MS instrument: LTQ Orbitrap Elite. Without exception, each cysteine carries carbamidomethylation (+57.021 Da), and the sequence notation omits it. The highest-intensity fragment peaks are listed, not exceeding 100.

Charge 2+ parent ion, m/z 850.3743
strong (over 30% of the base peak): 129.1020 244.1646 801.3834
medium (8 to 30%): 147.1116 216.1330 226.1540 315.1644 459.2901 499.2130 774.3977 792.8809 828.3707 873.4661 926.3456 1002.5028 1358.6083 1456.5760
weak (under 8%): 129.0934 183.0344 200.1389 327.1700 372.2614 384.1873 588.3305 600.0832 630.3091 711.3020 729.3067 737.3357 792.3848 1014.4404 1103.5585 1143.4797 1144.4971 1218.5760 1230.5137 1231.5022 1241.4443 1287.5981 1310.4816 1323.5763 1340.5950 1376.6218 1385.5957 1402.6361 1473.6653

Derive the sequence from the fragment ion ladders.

The precursor at m/z 850.3743, charge 2+, has a neutral mass of 1698.734 Da.

y-ion series, C-terminus onward, starting at 19.018 (water plus a proton):
y1 147.1116: +128.0938 = K
y2 244.1646: +97.0530 = P
y3 372.2614: +128.0968 = K
y4 459.2901: +87.0287 = S
y5 588.3305: +129.0404 = E
y ion 774.3977: +186.0672 = possibly W, or A + D, or E + G
y ion 873.4661: +99.0684 = V
y ion 1002.5028: +129.0367 = E
y ion 1103.5585: +101.0557 = T
y ion 1218.5760: +115.0175 = D
Delta (MH+ - last y): 481.17 = a gap, not read here

b ions read from the N-terminal end; the starting point is a proton (1.007):
b2 200.1389: +199.1316 = possibly A + K
b3 315.1644: +115.0255 = D
b ion 926.3456: +611.1812 = a gap, not read here
b ion 1241.4443: +315.0987 = a gap, not read here
b ion 1456.5760: +215.1317 = possibly K + S
MH+ minus water minus the last b ion: 225.15 = possibly K + P

From b 315.1644, y 1218.5760 and the neutral mass: 167.01 = S(+79.97)

The steps fix [gap 199.1316]DS[+79.9663]DTEV[gap 186.0672]ESKPK, where a mass stands for residues that they leave open.

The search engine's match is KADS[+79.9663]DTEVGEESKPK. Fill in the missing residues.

199.1316 Da is KA, whose residues add up to 199.132.
186.0672 Da is GE, whose residues add up to 186.064.
Its calculated mass is 1698.735 Da, and the precursor gives 1698.734.

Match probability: 99%
Peak labels: 129.1020 = y1-H2O, 147.1116 = y1, 200.1389 = b2, 216.1330 = internal SK, 226.1540 = y2-H2O, 244.1646 = y2, 315.1644 = b3, 372.2614 = y3, 384.1873 = b4-H3PO4, 459.2901 = y4, 499.2130 = b5-H3PO4, 588.3305 = y5, 729.3067 = b7-H3PO4, 737.3357 = y14-H3PO4++, 774.3977 = y7, 801.3834 = prec-H3PO4++, 828.3707 = b8-H3PO4, 873.4661 = y8, 926.3456 = b8, 1002.5028 = y9, 1014.4404 = b10-H3PO4, 1103.5585 = y10, 1143.4797 = b11-H3PO4, 1144.4971 = b11-H3PO4 isotope, 1218.5760 = y11, 1230.5137 = b12-H3PO4, 1231.5022 = b12-H3PO4 isotope, 1241.4443 = b11, 1287.5981 = y12-H3PO4, 1310.4816 = b12-H2O, 1358.6083 = b13-H3PO4, 1385.5957 = y12, 1402.6361 = y13-H3PO4, 1456.5760 = b13, 1473.6653 = y14-H3PO4